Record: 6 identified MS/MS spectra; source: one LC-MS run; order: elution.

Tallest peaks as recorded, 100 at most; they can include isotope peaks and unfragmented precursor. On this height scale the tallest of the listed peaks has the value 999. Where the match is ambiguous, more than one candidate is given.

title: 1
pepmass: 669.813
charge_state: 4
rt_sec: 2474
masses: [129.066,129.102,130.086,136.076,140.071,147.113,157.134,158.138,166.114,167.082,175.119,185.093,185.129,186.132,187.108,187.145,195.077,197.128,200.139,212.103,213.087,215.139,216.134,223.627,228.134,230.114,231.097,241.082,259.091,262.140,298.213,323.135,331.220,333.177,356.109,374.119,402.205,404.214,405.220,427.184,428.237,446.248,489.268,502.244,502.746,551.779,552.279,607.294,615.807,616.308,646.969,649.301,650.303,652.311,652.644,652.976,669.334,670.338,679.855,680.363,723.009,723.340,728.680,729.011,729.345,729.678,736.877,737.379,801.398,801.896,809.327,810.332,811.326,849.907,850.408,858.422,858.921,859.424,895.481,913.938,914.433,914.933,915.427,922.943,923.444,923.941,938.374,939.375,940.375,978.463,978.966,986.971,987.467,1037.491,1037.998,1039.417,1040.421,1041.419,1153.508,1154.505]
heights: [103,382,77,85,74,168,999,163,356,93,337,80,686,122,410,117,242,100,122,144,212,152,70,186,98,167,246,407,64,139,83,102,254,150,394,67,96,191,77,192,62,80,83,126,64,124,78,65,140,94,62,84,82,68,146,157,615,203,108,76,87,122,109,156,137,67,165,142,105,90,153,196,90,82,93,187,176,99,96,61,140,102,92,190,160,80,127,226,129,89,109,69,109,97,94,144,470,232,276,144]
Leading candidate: EEDVQTQENENKQVAEELDDRR as its M+2 isotope [very strong, 99%]
Protein: Flagellar protein FlbB (TDE_1334, Q73N22)
Interpreted peaks: 166.11 y(2)^2, 175.12 y(1), 223.63 y(3)^2, 231.10 a(2), 241.08 b(2)-H2O, 259.09 b(2), 331.22 y(2), 356.11 b(3)-H2O, 374.12 b(3), 402.21 y(6)^2, 428.24 y(3)-H2O, 446.25 y(3), 502.24 y(8)^2, 502.75 y(8)^2+i, 551.78 y(9)^2, 552.28 y(9)^2+i, 607.29 y(10)-NH3^2, 615.81 y(10)^2, 616.31 y(10)^2+i, 679.86 y(11)^2, 680.36 y(11)^2+i, 736.88 y(12)^2, 737.38 y(12)^2+i, 801.40 y(13)^2, 801.90 y(13)^2+i, 849.91 y(14)-NH3^2, 850.41 y(14)-NH3^2+i, 858.42 y(14)^2, 858.92 y(14)^2+i, 859.42 y(14)^2+2i, 913.94 y(15)-H2O^2, 914.43 y(7)-H2O, 922.94 y(15)^2, 923.44 y(15)^2+i, 923.94 y(15)^2+2i, 978.46 y(16)-NH3^2, 978.97 y(16)-NH3^2+i, 1037.49 y(17)^2, 1038.00 y(17)^2+i

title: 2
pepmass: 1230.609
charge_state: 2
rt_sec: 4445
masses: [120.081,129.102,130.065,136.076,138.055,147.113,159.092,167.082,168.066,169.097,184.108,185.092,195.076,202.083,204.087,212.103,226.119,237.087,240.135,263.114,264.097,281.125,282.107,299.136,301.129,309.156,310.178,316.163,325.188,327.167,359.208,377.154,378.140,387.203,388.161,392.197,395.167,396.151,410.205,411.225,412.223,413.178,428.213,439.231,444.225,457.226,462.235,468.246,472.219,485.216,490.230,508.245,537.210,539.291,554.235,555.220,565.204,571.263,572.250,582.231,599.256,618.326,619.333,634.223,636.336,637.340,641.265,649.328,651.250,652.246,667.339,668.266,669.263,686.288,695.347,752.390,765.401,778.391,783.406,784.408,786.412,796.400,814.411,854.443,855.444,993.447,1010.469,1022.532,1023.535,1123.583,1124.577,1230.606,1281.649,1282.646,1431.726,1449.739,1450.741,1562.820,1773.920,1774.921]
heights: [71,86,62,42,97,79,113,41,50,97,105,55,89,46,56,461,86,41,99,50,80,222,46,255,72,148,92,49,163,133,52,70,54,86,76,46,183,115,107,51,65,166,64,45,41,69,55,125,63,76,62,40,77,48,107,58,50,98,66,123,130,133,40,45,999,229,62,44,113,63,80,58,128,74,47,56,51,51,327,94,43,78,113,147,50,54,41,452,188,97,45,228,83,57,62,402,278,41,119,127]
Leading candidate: NPSNWSPNLPAGTTPAAFPAGTYK as its M+1 isotope [very strong, 99%]
Protein: FlgD/Vpr Ig-like domain-containing protein (TDE_0162, Q73RC8)
Interpreted peaks: 120.08 imm F, 129.10 y(1)-H2O, 136.08 imm Y, 147.11 y(1), 159.09 imm W, 167.08 internal-PS-H2O, 169.10 internal-PA, 184.11 a(2), 185.09 internal-PS, 195.08 b(2)-NH3, 202.08 internal-SN, 212.10 b(2), 226.12 internal-PAG, 240.14 internal-PAA, 281.13 b(3)-H2O, 282.11 b(3)-NH3, 299.14 b(3), 301.13 internal-NW, 310.18 y(2), 325.19 internal-PNL, 327.17 internal-PAGT, 387.20 internal-PAAF, 388.16 internal-SNW, 395.17 b(4)-H2O, 396.15 b(4)-NH3, 411.23 y(3), 412.22 internal-SPNL, 413.18 b(4), 428.21 internal-PAGTT, 468.25 y(4), 485.22 internal-PSNW, 490.23 internal-PAGTY, 571.26 a(5), 572.25 internal-PSNWS, 582.23 b(5)-NH3, 599.26 b(5), 618.33 y(6)-H2O, 619.33 y(6)-H2O+i, 636.34 y(6), 637.34 y(6)+i, 669.26 b(6)-NH3, 686.29 b(6), 765.40 y(7)-H2O, 783.41 y(7), 784.41 y(7)+i, 854.44 y(8), 855.44 y(8)+i, 993.45 b(9)-NH3, 1010.47 b(9), 1022.53 y(10), 1023.54 y(10)+i, 1123.58 y(11), 1124.58 y(11)+i, 1281.65 y(13), 1282.65 y(13)+i, 1431.73 y(15)-H2O, 1449.74 y(15), 1450.74 y(15)+i, 1562.82 y(16), 1773.92 y(18), 1774.92 y(18)+i

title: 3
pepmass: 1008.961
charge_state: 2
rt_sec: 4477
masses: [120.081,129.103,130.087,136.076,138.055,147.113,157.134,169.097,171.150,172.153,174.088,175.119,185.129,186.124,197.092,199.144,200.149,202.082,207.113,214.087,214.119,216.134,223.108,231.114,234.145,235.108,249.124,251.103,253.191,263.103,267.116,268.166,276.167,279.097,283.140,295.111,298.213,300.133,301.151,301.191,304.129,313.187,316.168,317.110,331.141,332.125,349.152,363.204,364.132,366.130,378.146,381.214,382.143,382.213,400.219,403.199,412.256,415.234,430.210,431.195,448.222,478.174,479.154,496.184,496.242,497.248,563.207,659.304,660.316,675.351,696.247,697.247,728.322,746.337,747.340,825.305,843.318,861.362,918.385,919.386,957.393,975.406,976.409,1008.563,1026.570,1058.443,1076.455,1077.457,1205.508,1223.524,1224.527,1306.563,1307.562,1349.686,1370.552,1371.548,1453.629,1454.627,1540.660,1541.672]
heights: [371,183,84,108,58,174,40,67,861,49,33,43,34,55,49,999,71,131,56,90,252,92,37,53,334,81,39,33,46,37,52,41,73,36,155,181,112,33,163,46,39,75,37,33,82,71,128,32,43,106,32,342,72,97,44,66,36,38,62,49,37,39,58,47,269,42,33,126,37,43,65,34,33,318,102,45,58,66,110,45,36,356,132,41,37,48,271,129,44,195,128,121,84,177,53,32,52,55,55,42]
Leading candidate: VVVNSFM[Oxidation]FTGGDSYDFSK as its M+1 isotope [very strong, 99%]
Protein: 5'-nucleotidase family protein (TDE_2257, Q73KG1)
Interpreted peaks: 120.08 imm F, 129.10 y(1)-H2O, 130.09 y(1)-NH3, 136.08 imm Y, 147.11 y(1), 171.15 a(2), 172.15 a(2)+i, 174.09 internal-NS-CO, 186.12 internal-VN-CO, 199.14 b(2), 200.15 b(2)+i, 202.08 internal-NS, 207.11 internal-SF-CO, 214.12 internal-VN, 216.13 y(2)-H2O, 223.11 internal-SY-CO, 231.11 internal-FT-H2O, 234.15 y(2), 235.11 internal-SF, 249.12 internal-FT, 251.10 internal-SY, 263.10 internal-DF, 267.12 internal-FM[Oxidation]-CO, 279.10 internal-YD, 283.14 internal-VNS-H2O, 295.11 internal-FM[Oxidation], 298.21 b(3), 301.15 internal-VNS, 313.19 internal-VVN, 317.11 internal-GGDS, 331.14 internal-NSF-H2O, 349.15 internal-NSF, 363.20 y(3)-H2O, 364.13 internal-SFM[Oxidation]-H2O, 366.13 internal-DSY, 381.21 y(3), 382.14 internal-SFM[Oxidation], 382.21 y(3)+i, 400.22 internal-VVNS, 412.26 b(4), 448.22 internal-VNSF, 496.18 internal-NSFM[Oxidation], 496.24 y(4), 497.25 y(4)+i, 659.30 y(5), 728.32 y(6)-H2O, 746.34 y(6), 747.34 y(6)+i, 861.36 y(7), 918.39 y(8), 919.39 y(8)+i, 957.39 y(9)-H2O, 975.41 y(9), 976.41 y(9)+i, 1058.44 y(10)-H2O, 1076.46 y(10), 1077.46 y(10)+i, 1205.51 y(11)-H2O, 1223.52 y(11), 1224.53 y(11)+i, 1306.56 y(12)-CH4SO, 1307.56 y(12)-CH4SO+i, 1370.55 y(12), 1371.55 y(12)+i, 1453.63 y(13)-CH4SO, 1454.63 y(13)-CH4SO+i, 1540.66 y(14)-CH4SO, 1541.67 y(14)-CH4SO+i

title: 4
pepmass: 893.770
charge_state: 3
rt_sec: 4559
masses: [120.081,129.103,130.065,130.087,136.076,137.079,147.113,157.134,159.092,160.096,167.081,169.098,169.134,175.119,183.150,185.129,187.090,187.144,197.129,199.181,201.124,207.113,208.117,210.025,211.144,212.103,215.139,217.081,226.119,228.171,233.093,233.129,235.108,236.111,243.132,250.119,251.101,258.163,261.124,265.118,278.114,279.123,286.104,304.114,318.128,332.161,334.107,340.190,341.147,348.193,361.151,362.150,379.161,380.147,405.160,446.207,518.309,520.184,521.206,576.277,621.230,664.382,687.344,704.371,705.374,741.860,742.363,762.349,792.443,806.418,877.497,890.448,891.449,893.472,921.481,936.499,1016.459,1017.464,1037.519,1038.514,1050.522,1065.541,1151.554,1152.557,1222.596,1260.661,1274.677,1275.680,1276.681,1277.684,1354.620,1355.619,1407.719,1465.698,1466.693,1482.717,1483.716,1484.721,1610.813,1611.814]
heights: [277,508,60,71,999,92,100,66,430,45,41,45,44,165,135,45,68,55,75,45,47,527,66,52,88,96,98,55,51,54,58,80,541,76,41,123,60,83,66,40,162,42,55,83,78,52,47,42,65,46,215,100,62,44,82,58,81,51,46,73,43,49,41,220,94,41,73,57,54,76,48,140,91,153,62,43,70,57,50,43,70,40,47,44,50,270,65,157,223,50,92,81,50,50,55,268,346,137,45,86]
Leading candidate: YALTDSMWVKPYANFWGETNRK as its M+2 isotope [very strong, 99%]
Protein: Major outer sheath protein (TDE_0405, F7IWF6)
Interpreted peaks: 120.08 imm F, 129.10 y(1)-H2O, 130.09 y(1)-NH3, 136.08 imm Y, 137.08 imm Y+i, 147.11 y(1), 159.09 imm W, 160.10 imm W+i, 207.11 a(2), 208.12 a(2)+i, 235.11 b(2), 236.11 b(2)+i, 286.10 internal-TDS-H2O, 304.11 internal-TDS, 332.16 internal-PYA, 334.11 internal-DSM, 348.19 b(3), 405.16 internal-SMW, 446.21 internal-PYAN, 518.31 y(4), 520.18 internal-DSMW, 576.28 y(9)^2, 687.34 y(6)-NH3, 704.37 y(6), 705.37 y(6)+i, 741.86 y(12)^2, 742.36 y(12)^2+i, 890.45 y(7), 891.45 y(7)+i, 1037.52 y(8), 1038.51 y(8)+i, 1151.55 y(9), 1152.56 y(9)+i, 1222.60 y(10), 1465.70 y(12)-NH3, 1466.69 y(12)-NH3+i, 1482.72 y(12), 1483.72 y(12)+i, 1484.72 y(12)+2i, 1610.81 y(13), 1611.81 y(13)+i

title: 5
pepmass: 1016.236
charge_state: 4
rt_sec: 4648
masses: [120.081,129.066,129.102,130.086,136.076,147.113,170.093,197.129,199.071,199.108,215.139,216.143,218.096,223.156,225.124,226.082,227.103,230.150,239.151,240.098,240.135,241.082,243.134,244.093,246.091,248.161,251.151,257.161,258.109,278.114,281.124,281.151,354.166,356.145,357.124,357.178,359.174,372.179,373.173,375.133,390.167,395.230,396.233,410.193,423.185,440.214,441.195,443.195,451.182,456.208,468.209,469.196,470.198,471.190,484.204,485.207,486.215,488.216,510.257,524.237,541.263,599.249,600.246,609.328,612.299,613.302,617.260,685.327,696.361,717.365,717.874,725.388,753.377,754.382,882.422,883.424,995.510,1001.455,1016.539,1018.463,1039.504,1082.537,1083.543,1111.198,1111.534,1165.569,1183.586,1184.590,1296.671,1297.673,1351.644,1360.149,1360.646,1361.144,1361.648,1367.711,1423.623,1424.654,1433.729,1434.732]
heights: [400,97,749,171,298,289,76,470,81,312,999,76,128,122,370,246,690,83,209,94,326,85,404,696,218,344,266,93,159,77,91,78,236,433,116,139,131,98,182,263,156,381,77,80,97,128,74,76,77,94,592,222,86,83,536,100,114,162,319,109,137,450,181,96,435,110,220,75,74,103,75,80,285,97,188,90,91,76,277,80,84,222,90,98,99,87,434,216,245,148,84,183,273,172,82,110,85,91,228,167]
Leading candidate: ELENMLPEEQKPEYTEGYEGFIHLTSIEGSVDFTK as its M+2 isotope [very strong, 98%]
Protein: Peptidase T (pepT, Q73P74)
Interpreted peaks: 120.08 imm F, 129.10 y(1)-H2O, 130.09 y(1)-NH3, 136.08 imm Y, 147.11 y(1), 199.11 internal-PE-CO, 215.14 a(2), 216.14 a(2)+i, 218.10 internal-NM-CO, 223.16 internal-IH-CO, 225.12 b(2)-H2O, 226.08 internal-EN-H2O, 227.10 internal-PE, 230.15 y(2)-H2O, 240.10 internal-EQ-H2O, 243.13 b(2), 244.09 internal-EN, 246.09 internal-NM, 248.16 y(2), 251.15 internal-IH, 257.16 internal-QK, 258.11 internal-EQ, 354.17 b(3)-H2O, 356.15 internal-PEE, 357.12 internal-ENM-H2O, 357.18 internal-LEN, 359.17 internal-NML, 372.18 b(3), 373.17 internal-EGSV, 375.13 internal-ENM, 390.17 internal-PEY, 395.23 y(3), 396.23 y(3)+i, 451.18 internal-YTEG, 468.21 b(4)-H2O, 469.20 b(4)-NH3, 470.20 b(4)-NH3+i, 484.20 internal-PEEQ, 485.21 internal-PEEQ+i, 486.22 b(4), 488.22 internal-LENM, 510.26 y(4), 599.25 b(5)-H2O, 609.33 y(5), 612.30 internal-PEEQK, 613.30 internal-PEEQK+i, 617.26 b(5), 696.36 y(6), 717.37 y(13)^2, 753.38 y(7), 754.38 y(7)+i, 882.42 y(8), 883.42 y(8)+i, 995.51 y(9), 1082.54 y(10), 1083.54 y(10)+i, 1165.57 y(21)^2, 1183.59 y(11), 1184.59 y(11)+i, 1296.67 y(12), 1297.67 y(12)+i, 1360.15 y(24)^2, 1360.65 y(24)^2+i, 1361.14 y(24)^2+2i, 1361.65 y(24)^2+3i, 1433.73 y(13), 1434.73 y(13)+i

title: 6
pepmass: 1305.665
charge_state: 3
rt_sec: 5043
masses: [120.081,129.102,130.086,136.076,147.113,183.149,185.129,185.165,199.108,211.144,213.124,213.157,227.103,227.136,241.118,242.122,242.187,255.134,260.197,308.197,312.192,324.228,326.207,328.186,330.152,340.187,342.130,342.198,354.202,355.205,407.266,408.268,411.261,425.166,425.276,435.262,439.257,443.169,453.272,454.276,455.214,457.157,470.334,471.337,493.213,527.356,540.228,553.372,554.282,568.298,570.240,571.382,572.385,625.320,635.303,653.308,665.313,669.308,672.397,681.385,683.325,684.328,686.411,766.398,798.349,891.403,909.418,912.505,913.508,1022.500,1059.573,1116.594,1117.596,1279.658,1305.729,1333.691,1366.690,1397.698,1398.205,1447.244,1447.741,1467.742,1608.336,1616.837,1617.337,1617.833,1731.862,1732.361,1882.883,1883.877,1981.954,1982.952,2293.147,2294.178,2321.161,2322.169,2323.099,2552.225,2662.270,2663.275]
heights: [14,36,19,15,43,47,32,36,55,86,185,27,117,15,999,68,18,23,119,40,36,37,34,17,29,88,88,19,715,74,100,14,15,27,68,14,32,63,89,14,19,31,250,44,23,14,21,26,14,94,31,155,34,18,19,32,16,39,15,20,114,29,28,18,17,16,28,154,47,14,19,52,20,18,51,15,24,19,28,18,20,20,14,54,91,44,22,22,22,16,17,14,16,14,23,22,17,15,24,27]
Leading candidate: [Delta:H(2)C(2)]-VDLVDDPELVELVEEEVRETLTSYGFPEDTPIIK [strong, 85%]
Protein: Elongation factor Tu (tuf, Q73PN3)
Interpreted peaks: 120.08 imm F, 129.10 y(1)-H2O, 130.09 y(1)-NH3, 136.08 imm Y, 147.11 y(1), 183.15 internal-PI-CO, 199.11 internal-TP, 211.14 internal-PI, 213.12 a(2), 227.10 internal-PE, 241.12 b(2), 242.12 b(2)+i, 242.19 y(2)-H2O, 260.20 y(2), 312.19 internal-TPI, 324.23 internal-PII, 326.21 a(3), 328.19 internal-DLV, 340.19 internal-PEL, 342.13 internal-DPE, 354.20 b(3), 355.21 b(3)+i, 425.28 a(4), 435.26 b(4)-H2O, 439.26 internal-PELV, 453.27 b(4), 454.28 b(4)+i, 455.21 internal-DPEL, 457.16 internal-DDPE, 470.33 y(4), 471.34 y(4)+i, 540.23 internal-PEDTP, 553.37 y(5)-H2O, 568.30 b(5), 571.38 y(5), 572.39 y(5)+i, 665.31 b(6)-H2O, 681.39 internal-PELVEL, 683.33 b(6), 684.33 b(6)+i, 686.41 y(6), 891.40 b(8)-H2O, 909.42 b(8), 912.51 y(8), 913.51 y(8)+i, 1022.50 b(9), 1059.57 y(9), 1116.59 y(10), 1117.60 y(10)+i, 1279.66 y(11), 1366.69 y(12), 1397.70 y(24)^2, 1398.21 y(24)^2+i, 1447.24 y(25)^2, 1447.74 y(25)^2+i, 1467.74 y(13), 1616.84 y(28)^2, 1617.34 y(28)^2+i, 1617.83 y(28)^2+2i, 1731.86 y(30)^2, 1732.36 y(30)^2+i

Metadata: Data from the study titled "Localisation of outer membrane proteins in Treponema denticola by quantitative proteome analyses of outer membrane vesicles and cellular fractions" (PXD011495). Species of origin: Treponema denticola ATCC 35405. The sample: strain: ATCC 35405. Digestion enzyme: trypsin. The measurements used Q Exactive as the mass spectrometer and HCD for fragmentation.